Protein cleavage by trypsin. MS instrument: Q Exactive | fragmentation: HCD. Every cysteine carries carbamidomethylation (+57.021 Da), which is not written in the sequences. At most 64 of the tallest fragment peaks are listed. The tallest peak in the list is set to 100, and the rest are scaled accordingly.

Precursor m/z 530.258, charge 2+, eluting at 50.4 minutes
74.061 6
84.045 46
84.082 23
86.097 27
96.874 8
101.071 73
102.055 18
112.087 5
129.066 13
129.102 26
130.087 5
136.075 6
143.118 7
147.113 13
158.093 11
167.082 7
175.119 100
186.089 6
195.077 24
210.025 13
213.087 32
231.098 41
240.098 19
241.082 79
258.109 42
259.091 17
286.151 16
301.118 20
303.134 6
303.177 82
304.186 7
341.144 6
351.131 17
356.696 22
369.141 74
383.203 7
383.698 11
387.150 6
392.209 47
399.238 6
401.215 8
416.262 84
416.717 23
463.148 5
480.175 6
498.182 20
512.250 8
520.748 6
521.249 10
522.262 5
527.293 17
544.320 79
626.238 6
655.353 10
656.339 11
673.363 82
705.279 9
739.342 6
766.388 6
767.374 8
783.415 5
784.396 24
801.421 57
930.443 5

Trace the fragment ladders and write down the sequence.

The precursor's neutral mass is 1058.501 Da, given m/z 530.258 and charge 2+.

y series, C-terminal residue first, counted from water plus a proton (19.018):
y1 175.119: +156.101 = R
y2 303.177: +128.058 = Q
y3 416.262: +113.085 = L/I
y4 544.320: +128.058 = Q
y5 673.363: +129.043 = E
y6 801.421: +128.058 = Q
Gap from the last y ion to MH+: 258.09 = perhaps E + E

b ladder from the N-terminus, baseline proton = 1.007:
b2 259.091: +258.084 = perhaps E + E
b3 387.150: +128.059 = Q

What the steps support is (258.084 Da)QEQLQR; they leave the rest open. I and L are not distinguished.

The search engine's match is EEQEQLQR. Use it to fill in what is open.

258.084: EE, 258.085 by calculation
Peptide mass: 1058.499 Da (calculated).

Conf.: very high
Explained peaks:
- y1, 175.119
- y2, 303.177
- y3, 416.262
- y4, 544.320
- y5, 673.363
- y6, 801.421
- y6^2, 401.215
- b2, 259.091
- b3, 387.150
- y1-NH3, 158.093
- y2-NH3, 286.151
- y3-NH3, 399.238
- y4-NH3, 527.293
- y5-H2O, 655.353
- y5-NH3, 656.339
- y6-H2O, 783.415
- y6-NH3, 784.396
- y6-H2O^2, 392.209
- b2-H2O, 241.082
- b3-H2O, 369.141
- b4-H2O, 498.182
- b5-H2O, 626.238
- a1, 102.055
- a2, 231.098
- parent-H2O^2, 521.249
- internal EQ-H2O, 240.098
- internal EQ, 258.109
- Imm-E-H2O, 84.045
- Imm-L/I, 86.097
- Imm-Q, 101.071
- Imm-R-NH3, 112.087